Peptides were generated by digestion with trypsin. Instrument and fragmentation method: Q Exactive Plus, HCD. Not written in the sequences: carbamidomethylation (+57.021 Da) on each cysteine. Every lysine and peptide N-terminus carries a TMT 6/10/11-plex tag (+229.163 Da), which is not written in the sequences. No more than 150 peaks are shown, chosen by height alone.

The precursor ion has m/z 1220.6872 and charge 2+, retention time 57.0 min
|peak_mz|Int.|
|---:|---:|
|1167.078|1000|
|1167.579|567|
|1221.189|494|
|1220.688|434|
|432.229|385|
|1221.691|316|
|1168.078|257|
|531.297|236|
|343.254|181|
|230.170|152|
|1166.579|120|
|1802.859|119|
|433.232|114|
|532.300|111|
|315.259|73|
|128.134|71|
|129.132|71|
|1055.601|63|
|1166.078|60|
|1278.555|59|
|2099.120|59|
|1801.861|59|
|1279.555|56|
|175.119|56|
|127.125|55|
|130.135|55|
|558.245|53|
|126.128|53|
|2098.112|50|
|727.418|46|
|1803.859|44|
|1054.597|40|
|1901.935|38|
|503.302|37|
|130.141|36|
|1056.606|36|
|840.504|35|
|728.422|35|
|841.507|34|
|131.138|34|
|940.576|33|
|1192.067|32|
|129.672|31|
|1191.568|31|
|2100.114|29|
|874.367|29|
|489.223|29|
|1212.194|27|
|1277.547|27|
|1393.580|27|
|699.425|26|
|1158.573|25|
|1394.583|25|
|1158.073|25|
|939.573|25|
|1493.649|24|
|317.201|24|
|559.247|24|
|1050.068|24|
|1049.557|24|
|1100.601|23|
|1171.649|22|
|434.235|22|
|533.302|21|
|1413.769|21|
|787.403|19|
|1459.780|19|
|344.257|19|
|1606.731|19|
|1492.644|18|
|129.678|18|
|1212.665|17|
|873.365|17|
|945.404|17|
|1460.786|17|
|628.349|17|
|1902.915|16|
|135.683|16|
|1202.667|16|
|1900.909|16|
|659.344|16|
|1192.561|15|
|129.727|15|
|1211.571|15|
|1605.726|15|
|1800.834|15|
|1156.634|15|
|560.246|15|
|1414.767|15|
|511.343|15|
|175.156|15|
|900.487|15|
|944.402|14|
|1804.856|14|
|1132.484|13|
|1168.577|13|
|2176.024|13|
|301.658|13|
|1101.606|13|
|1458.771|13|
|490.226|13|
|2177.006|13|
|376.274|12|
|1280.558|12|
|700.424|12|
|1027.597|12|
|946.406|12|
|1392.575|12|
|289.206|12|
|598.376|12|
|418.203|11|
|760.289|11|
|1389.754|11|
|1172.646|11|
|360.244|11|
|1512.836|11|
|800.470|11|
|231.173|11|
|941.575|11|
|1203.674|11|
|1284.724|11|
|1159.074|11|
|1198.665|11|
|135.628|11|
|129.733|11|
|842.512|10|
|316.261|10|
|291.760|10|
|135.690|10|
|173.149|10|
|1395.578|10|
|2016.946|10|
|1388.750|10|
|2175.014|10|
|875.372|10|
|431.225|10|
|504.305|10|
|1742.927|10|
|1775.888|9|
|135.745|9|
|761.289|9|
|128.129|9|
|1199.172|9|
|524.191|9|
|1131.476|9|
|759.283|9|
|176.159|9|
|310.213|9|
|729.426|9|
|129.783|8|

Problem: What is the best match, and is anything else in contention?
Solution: LPASTTQVELASLIQQLNER, probability 0.99

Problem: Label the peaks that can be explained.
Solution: precursor^2 M+1 at 1221.189; precursor^2 at 1220.688; precursor^2 M+2 at 1221.691; b1 at 343.254; whole tag at 230.170; a1 at 315.259; reporter at 128.134; reporter at 129.132; y19 M+1 at 2099.120; y1 at 175.119; reporter at 127.125; reporter at 130.135; reporter at 126.128; y19 at 2098.112; reporter at 130.141; reporter at 131.138; y19 M+2 at 2100.114; b5 at 699.425; y19^2 at 1049.557; y9 at 1100.601; y10 at 1171.649; y12 at 1413.769; y6 at 787.403; b1 M+1 at 344.257; y5 at 659.344; b9 at 1156.634; y12 M+1 at 1414.767; b3 at 511.343; y7 at 900.487; y9 M+1 at 1101.606; b5 M+1 at 700.424; b8 at 1027.597; b4 at 598.376; y3 at 418.203; y10 M+1 at 1172.646; y13 at 1512.836; b6 at 800.470; whole tag M+1 at 231.173; y11 at 1284.724; a1 M+1 at 316.261; reporter at 128.129

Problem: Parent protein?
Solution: Bifunctional protein FolD (folD, A0ABX6NIS6), residues 68 to 87.